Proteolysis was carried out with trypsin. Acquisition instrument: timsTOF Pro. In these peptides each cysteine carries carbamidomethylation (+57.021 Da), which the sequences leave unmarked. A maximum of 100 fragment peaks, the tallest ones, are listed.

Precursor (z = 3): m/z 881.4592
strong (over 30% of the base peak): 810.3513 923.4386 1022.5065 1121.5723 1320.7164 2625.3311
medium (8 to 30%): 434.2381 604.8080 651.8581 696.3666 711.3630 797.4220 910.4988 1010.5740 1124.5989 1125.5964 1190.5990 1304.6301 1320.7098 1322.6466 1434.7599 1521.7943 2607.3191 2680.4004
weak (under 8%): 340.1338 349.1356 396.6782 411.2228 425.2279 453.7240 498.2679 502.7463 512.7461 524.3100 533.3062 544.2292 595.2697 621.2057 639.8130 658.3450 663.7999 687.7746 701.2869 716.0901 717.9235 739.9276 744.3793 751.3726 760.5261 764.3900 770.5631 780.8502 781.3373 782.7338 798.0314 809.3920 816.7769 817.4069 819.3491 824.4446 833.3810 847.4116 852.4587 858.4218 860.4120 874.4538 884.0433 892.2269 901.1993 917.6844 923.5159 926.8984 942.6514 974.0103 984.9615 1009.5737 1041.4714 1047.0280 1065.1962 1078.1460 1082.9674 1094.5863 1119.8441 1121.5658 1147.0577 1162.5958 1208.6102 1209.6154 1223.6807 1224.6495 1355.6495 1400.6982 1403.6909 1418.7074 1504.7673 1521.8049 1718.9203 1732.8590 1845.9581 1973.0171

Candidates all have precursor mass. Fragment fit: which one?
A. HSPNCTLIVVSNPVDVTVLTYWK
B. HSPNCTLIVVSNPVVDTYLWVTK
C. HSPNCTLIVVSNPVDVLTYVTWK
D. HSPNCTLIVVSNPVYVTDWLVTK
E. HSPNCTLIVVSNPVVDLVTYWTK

C
Counting the matched b and y ions gives 17 for A, 16 for B, 23 for C, 13 for D and 18 for E.

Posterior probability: 0.99
Matched peaks: 1022.5065 [b9]; 923.4386 [b8]; 1320.7164 [y11]; 810.3513 [b7]; 1121.5723 [b10]; 910.4988 [y7]; 797.4220 [y6]; 1190.5990 [b11-H2O]; 1304.6301 [b12-H2O]; 1434.7599 [y12]; 434.2381 [y3]; 1322.6466 [b12]; 604.8080 [b11++]; 696.3666 [y5]; 1124.5989 [y9]; 1521.7943 [y13]; 651.8581 [y11-H2O++]; 817.4069 [b15++]; 533.3062 [y4]; 1732.8590 [b16]; 1845.9581 [b17]; 751.3726 [b14-NH3++]; 1047.0280 [b19-NH3++]; 1504.7673 [y13-NH3]; 349.1356 [b6++]; 1223.6807 [y10]; 1208.6102 [b11]; 340.1338 [b6-H2O++]; 502.7463 [b9-H2O++]; 524.3100 [internal-PVDVL]; 396.6782 [b7-H2O++]; 1147.0577 [b21-NH3++]; 411.2228 [internal-PVDV]; 858.4218 [b16-NH3++]; 1009.5737 [y8]; 974.0103 [b18++]